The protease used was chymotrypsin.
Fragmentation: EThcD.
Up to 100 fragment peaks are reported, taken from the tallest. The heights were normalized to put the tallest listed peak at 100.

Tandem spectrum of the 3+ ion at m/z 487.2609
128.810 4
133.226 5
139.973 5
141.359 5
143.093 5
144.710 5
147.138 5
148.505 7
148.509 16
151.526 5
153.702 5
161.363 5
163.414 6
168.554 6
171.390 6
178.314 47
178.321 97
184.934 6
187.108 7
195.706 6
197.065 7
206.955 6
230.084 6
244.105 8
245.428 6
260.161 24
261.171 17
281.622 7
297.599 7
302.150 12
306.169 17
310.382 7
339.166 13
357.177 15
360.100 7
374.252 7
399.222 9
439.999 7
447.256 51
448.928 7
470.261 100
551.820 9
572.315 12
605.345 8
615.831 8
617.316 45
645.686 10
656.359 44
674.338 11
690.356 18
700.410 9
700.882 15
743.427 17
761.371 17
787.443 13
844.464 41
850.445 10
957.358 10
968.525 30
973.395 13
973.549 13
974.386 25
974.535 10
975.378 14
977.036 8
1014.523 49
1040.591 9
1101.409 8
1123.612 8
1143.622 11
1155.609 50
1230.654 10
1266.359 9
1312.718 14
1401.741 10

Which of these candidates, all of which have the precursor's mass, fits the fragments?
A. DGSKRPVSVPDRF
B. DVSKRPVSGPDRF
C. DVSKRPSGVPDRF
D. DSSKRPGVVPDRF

Final answer: C, DVSKRPSGVPDRF. b, y, c and z ions matched: 6 for A, 8 for B, 13 for C and 6 for D.

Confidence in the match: 0.99
Ion assignments: 187.11 -> a2 | 306.17 -> z2 | 447.26 -> c4 | 617.32 -> z5 | 656.36 -> c12++ | 674.34 -> z6 | 690.36 -> y6 | 700.41 -> c6 | 761.37 -> z7 | 787.44 -> c7 | 844.46 -> c8 | 1014.52 -> z9 | 1040.59 -> c10 | 1143.62 -> z10+H | 1155.61 -> c11 | 1230.65 -> z11+H